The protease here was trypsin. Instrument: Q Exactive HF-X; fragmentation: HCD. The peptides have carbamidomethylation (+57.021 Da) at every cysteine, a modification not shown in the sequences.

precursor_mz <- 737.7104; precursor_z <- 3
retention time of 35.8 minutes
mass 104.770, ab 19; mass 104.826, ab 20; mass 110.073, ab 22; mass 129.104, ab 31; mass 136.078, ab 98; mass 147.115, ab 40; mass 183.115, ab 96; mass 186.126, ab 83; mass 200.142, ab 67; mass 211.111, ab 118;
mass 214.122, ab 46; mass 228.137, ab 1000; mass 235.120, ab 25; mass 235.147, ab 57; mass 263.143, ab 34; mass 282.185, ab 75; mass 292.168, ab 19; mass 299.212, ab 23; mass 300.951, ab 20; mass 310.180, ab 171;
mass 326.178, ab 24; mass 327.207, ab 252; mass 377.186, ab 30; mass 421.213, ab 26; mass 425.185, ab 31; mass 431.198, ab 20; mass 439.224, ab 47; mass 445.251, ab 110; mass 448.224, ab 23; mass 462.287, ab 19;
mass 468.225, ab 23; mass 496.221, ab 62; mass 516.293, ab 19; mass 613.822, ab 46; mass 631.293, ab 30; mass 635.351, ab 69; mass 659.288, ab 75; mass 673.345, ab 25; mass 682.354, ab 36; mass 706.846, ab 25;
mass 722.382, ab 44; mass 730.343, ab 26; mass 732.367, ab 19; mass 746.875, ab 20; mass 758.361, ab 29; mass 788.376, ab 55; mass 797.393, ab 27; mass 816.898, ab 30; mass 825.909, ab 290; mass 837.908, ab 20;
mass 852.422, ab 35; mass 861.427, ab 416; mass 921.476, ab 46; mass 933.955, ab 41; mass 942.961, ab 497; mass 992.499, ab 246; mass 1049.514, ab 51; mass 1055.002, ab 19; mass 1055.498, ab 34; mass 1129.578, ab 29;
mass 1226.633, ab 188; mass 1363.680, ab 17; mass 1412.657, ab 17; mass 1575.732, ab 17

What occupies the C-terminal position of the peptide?
K, lysine.

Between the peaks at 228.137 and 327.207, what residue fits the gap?
Gap 99.070: valine (V), residue mass 99.068.

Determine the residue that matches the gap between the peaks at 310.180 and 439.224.
For a gap of 129.044, the match is glutamate (E), with residue mass 129.043.

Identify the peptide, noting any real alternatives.
LNVYAGTEHPHAAQSPVEYK 99%

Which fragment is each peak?
y1: 147.115
y2: 310.180
y3: 439.224
y5: 635.351
y6: 722.382
y8: 921.476
y10: 1129.578
y11: 1226.633
y11²⁺: 613.822
y12²⁺: 682.354
y13²⁺: 746.875
y14²⁺: 797.393
y15²⁺: 825.909
y16²⁺: 861.427
y17²⁺: 942.961
y19²⁺: 1049.514
b2: 228.137
b3: 327.207
y1-H2O: 129.104
y2-H2O: 292.168
y3-H2O: 421.213
y12-H2O²⁺: 673.345
y15-H2O²⁺: 816.898
y16-H2O²⁺: 852.422
y17-H2O²⁺: 933.955
b2-NH3: 211.111
a2: 200.142
a3: 299.212
int NV-CO: 186.126
int NV: 214.122
int HP: 235.120
int VY-CO: 235.147
int VY: 263.143
int PVE: 326.178
int NVY: 377.186
int GTEH: 425.185
int NVYA: 448.224
imm. H: 110.073
imm. Y: 136.078